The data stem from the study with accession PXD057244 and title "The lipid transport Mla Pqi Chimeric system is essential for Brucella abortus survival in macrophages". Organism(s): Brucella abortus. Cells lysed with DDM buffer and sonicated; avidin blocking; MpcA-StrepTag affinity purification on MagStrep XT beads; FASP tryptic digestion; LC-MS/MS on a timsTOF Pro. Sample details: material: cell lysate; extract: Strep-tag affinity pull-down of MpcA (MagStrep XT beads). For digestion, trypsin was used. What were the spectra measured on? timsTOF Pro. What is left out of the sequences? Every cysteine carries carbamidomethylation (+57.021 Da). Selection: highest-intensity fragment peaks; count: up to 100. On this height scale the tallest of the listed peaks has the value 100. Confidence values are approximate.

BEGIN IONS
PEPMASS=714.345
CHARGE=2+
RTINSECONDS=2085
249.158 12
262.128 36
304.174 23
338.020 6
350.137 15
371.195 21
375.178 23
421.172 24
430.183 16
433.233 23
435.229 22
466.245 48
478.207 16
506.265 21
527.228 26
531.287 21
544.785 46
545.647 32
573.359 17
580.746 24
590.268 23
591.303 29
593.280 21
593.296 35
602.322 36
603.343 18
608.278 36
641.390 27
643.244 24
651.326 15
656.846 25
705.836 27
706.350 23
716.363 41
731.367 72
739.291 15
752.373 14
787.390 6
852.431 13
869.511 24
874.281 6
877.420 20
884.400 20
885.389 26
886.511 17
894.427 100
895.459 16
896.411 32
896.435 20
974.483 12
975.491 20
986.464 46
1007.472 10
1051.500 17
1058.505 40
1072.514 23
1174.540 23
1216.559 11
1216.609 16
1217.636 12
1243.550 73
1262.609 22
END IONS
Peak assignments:
- b4, 371.195
- y5, 531.287
- y6, 602.322
- p-NH3^2+, 705.836
- y7, 731.367
- y8, 894.427
- y11, 1243.550
Best candidate: AIADYYEAVAEGR
Chance of being right: 99%
Mods: none | Elemental formula: C63H94N16O22 | Theoretical neutral mass: 1426.6729 Da | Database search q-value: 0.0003 | Source protein: Aspartyl/glutamyl-tRNA(Asn/Gln) amidotransferase subunit B (gatB, Q57DK8) | Protein positions: 348-360 | Protein's organism: Brucella abortus | Precursor neutral mass: 1426.675 Da | Order not fixed by the main ion series: A1-I2, A3-D4, V9-R13